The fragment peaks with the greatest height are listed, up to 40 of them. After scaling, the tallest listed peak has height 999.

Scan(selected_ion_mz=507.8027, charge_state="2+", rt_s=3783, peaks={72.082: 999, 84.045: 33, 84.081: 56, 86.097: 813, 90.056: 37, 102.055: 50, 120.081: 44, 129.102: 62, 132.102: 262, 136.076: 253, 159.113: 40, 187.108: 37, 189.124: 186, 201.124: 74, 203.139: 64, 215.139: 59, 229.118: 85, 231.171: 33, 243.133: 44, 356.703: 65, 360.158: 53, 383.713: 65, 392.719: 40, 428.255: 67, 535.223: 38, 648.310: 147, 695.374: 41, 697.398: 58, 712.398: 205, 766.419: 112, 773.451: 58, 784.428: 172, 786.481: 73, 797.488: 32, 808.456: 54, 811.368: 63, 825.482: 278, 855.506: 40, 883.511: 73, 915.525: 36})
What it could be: {"VEARLQSVL": "confident"}
Mods: none | Elemental formula: C44H79N13O14 | Intensity explained: 63% | Backbone bonds with an ion: 5 of 8 | Observed mass: 1013.591 Da | Residues whose order the peaks leave open: A3-Q6
Interpreted peaks: 132.10 [y1], 231.17 [y2], 786.48 [y7], 915.53 [y8], 229.12 [b2], 697.40 [b6], 784.43 [b7], 392.72 [b7++], 883.51 [b8], 428.26 [y4-H2O], 766.42 [b7-H2O], 383.71 [b7-H2O++], 201.12 [a2], 855.51 [a8], 159.11 [SV-CO internal], 187.11 [SV internal], 72.08 [immonium V], 84.05 [immonium E-H2O], 86.10 [immonium L/I], 102.06 [immonium E]

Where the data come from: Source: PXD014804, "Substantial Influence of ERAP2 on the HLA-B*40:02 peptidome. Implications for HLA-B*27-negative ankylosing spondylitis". Organism: Homo sapiens. Sample details: strain: HMy2.C1R transfected with HLA-B*40:02; material: B lymphoblastoid cells; extract: HLA class I-bound peptides (W6/32 immunoaffinity, acid elution). The experiment did not involve protease digestion of the sample. The measurements used Q Exactive as the mass spectrometer and HCD for fragmentation.